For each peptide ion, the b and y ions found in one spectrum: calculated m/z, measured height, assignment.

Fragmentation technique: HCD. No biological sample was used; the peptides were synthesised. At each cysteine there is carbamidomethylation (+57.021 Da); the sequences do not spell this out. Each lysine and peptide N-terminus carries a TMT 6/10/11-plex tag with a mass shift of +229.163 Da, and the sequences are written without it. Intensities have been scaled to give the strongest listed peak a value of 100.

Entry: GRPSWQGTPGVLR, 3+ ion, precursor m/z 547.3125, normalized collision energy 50
175.119 100 y1
222.150 6 b2++
270.676 7 b3++
271.176 24 y5++
287.192 10 b1
288.203 11 y2
314.192 3 b4++
387.271 3 y3
407.232 3 b5++
443.293 6 b2
444.293 15 y4
471.261 9 b6++
499.772 11 b7++
540.346 2 b3
541.346 26 y5
550.296 7 b8++
550.796 5 y10++
598.822 2 b9++
627.333 5 b10++
642.393 4 y6
699.415 12 y7
813.457 3 b5
827.473 6 y8
941.515 2 b6
998.537 3 b7
1013.553 3 y9
1099.585 3 b8
1100.585 4 y10
1197.637 4 y11

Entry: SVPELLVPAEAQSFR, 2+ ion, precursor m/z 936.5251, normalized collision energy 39
175.119 13 y1
317.202 100 b1
322.187 3 y2
409.219 3 y3
416.271 65 b2
537.278 2 y4
608.315 19 y5
642.366 18 b4
737.358 2 y6
755.450 17 b5
808.395 1 y7
868.534 17 b6
905.448 28 y8
967.603 11 b7
1004.516 8 y9
1117.600 6 y10
1230.684 6 y11
1359.727 2 y12
1456.779 26 y13
1555.848 2 y14

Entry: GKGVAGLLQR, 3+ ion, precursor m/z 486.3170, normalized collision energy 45
175.119 64 y1
287.192 5 b1
303.178 7 y2
322.728 2 b2++
351.239 12 b3++
400.773 25 b4++
416.262 6 y3
436.292 38 b5++
464.803 100 b6++
521.345 15 b7++
529.346 4 y4
577.887 2 b8++
585.880 1 y9++
586.367 11 y5
641.916 2 b9++
657.404 15 y6
701.471 3 b3
756.473 5 y7
800.539 2 b4
813.494 13 y8
871.577 3 b5
928.598 9 b6
1041.682 2 b7

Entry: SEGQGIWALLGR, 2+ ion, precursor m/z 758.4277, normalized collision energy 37
175.119 49 y1
232.140 20 y2
317.202 29 b1
345.224 17 y3
446.245 39 b2
458.309 13 y4
503.266 13 b3
529.346 16 y5
631.325 22 b4
688.346 48 b5
715.425 24 y6
801.430 100 b6
828.509 6 y7
885.531 23 y8
987.510 28 b7
1013.589 7 y9
1058.547 50 b8
1070.611 43 y10
1171.631 23 b9
1199.653 20 y11
1284.715 6 b10
1341.736 14 b11

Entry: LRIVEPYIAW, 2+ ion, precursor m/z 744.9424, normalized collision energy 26
205.097 12 y1
276.134 18 y2
389.218 1 y3
420.779 4 b5++
469.305 3 b6++
550.837 22 b7++
607.379 65 b8++
642.898 100 b9++
649.334 6 y5
711.508 2 b4
840.550 13 b5
1100.667 16 b7
1213.751 24 b8
1284.788 13 b9

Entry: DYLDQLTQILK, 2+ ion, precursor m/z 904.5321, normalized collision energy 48
345.197 100 b1
376.276 33 y1
489.360 22 y2
508.260 45 b2
602.444 7 y3
621.345 21 b3
736.371 89 b4
831.550 5 y5
864.430 39 b5
977.514 8 b6
1078.562 4 b7

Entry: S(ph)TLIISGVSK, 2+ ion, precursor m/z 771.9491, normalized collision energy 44
376.276 100 y1
397.169 25 b1
463.308 84 y2
562.376 20 y3
611.300 12 b3
619.398 35 y4
706.430 72 y5
724.384 8 b4
819.514 43 y6
932.598 11 y7
1045.682 8 y8

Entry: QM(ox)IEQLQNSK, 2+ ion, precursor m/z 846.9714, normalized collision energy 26
358.229 100 b1
376.276 75 y1
463.308 65 y2
505.264 37 b2
577.351 79 y3
618.348 47 b3
705.409 86 y4
747.391 51 b4
818.493 61 y5
875.449 64 b5
946.552 74 y6
988.534 60 b6
1075.594 80 y7
1116.592 41 b7
1188.679 54 y8
1230.635 26 b8